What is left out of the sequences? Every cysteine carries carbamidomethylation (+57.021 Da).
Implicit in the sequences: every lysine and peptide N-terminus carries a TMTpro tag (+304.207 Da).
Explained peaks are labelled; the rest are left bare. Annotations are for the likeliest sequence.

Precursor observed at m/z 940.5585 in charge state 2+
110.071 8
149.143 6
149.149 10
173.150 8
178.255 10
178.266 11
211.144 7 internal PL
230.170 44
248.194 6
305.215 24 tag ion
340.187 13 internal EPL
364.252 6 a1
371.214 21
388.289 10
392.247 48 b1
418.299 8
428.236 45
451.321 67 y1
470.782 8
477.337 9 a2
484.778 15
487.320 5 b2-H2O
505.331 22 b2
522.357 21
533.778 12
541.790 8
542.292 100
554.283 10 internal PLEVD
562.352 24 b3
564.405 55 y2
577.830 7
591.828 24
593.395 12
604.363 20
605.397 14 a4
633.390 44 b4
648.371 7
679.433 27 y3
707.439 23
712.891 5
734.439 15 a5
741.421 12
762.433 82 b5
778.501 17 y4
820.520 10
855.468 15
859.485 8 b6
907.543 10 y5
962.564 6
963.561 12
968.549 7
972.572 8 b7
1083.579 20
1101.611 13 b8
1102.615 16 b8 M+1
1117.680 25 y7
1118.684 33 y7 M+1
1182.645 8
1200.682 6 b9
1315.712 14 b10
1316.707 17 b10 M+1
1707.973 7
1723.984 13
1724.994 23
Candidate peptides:
1) SLGAEPLEVDLK picked at isotope +1 [90%]
2) SLQEALQNQLK [5%]
More than one peptide fits the precursor and some of the fragments.
Mods: only the fixed ones | Molecular formula: C72[13C]14H145N15[15N]4O26 | Theoretical neutral mass: 1878.0959 Da | Backbone bonds with an ion: 11 of 11 | Neutral mass: 1879.102 Da (M+1 peak) | Residues the ladder does not order: none
Probable co-eluting peptide: LGEHNIDVLEGNEQFINAAK, 3+, precursor 940.51. Ions: 522.36 y2 | 593.40 y3 | 604.36 b3 | 707.44 y4 | 741.42 b4 | 820.52 y5 | 855.47 b5 | 968.55 b6 | 1083.58 b7 | 1182.65 b8

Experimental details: This one is from Mus musculus. Proteins were cut into peptides with trypsin. Tandem mass spectra were obtained on Orbitrap Fusion Lumos by means of HCD fragmentation.